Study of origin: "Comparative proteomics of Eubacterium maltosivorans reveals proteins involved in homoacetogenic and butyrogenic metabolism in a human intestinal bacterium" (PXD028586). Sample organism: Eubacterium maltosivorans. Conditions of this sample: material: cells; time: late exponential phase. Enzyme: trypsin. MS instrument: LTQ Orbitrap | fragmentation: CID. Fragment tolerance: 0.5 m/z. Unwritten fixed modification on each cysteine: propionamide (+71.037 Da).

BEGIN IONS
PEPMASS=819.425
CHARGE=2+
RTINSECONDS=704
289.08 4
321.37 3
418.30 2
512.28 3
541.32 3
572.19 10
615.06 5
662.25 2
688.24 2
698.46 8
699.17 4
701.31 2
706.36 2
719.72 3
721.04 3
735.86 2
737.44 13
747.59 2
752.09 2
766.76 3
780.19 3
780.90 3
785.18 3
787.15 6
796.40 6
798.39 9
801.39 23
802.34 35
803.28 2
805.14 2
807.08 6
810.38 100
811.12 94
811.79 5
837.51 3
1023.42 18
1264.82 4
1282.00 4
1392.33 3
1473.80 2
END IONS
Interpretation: QVEEEPKPEPQTVK (secure)
Mods: none
Bond coverage: 4 of 13
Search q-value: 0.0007
Species: Eubacterium maltosivorans
Observed mass: 1636.835 Da
Peaks accounted for: 572.19 y5, 701.31 y6, 798.39 y7, 1023.42 y9, 512.28 y9^2, 615.06 b5, 780.19 y7-H2O, 1473.80 b13-H2O, 737.44 b13-H2O^2, 810.38 p-H2O^2, 811.12 p-NH3^2